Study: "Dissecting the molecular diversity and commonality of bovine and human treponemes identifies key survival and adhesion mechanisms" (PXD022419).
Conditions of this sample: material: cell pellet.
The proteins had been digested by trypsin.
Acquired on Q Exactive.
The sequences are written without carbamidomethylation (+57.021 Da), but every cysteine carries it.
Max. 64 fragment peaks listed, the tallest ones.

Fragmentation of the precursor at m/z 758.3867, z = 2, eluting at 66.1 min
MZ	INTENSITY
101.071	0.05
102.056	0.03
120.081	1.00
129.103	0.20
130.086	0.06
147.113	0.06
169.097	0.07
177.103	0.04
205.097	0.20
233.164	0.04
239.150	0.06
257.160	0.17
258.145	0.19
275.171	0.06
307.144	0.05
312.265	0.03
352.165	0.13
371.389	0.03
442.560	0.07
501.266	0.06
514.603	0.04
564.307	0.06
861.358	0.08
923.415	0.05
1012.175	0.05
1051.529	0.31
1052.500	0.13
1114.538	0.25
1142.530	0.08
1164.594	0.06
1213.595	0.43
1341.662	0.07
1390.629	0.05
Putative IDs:
1. FGFIGGMEIPAVQK with a sodium ion in place of a proton (+21.982 Da); the site is not settled (very likely)
Fragment ions: F immonium = 120.081 | y10 = 1051.529 | a11 = 1114.538 | y1-H2O = 129.103 | b2 = 205.097 | y2-NH3 = 258.145 | y2-H2O = 257.160 | b3 = 352.165 | b8 = 861.358 | b11 = 1142.530 | internal PA = 169.097 | y1-NH3 = 130.086 | y1 = 147.113 | y2 = 275.171 | Q immonium = 101.071 | a2 = 177.103